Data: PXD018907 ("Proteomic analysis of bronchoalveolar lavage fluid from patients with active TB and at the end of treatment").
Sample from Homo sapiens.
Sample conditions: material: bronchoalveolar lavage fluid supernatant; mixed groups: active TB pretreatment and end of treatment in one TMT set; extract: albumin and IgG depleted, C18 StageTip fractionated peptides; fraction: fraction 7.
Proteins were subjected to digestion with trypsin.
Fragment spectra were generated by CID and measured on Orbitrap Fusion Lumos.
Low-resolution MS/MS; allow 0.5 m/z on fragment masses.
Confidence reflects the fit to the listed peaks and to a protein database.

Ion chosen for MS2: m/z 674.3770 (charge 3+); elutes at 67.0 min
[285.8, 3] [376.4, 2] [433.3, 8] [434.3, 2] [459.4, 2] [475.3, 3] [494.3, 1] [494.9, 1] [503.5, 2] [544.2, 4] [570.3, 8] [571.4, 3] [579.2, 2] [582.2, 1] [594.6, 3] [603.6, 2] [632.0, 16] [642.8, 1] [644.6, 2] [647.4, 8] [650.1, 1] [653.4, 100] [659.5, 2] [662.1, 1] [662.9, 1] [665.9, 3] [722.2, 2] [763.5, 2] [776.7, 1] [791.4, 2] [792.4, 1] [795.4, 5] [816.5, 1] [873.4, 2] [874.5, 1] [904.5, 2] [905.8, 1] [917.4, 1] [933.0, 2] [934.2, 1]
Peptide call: (+229.16)-SM(+15.99)DIVLTVTM(+15.99)VHGK(+229.16)
Estimated probability: 0.90
Mods: a TMT 6/10/11-plex tag on the N-terminus, oxidation on M2, oxidation on M10 and a TMT 6/10/11-plex tag on K14
Intensity explained: 19%
Taxon: Homo sapiens
Observed mass: 2020.109 Da
Peak assignments:
mz,ion
285.8,y(3)²⁺
376.4,y(1)
433.3,y(2)
434.3,y(2) iso1
503.5,b(7)²⁺
570.3,y(3)
571.4,y(3) iso1
594.6,b(9)-H2O²⁺
763.5,a(5)
795.4,b(12)²⁺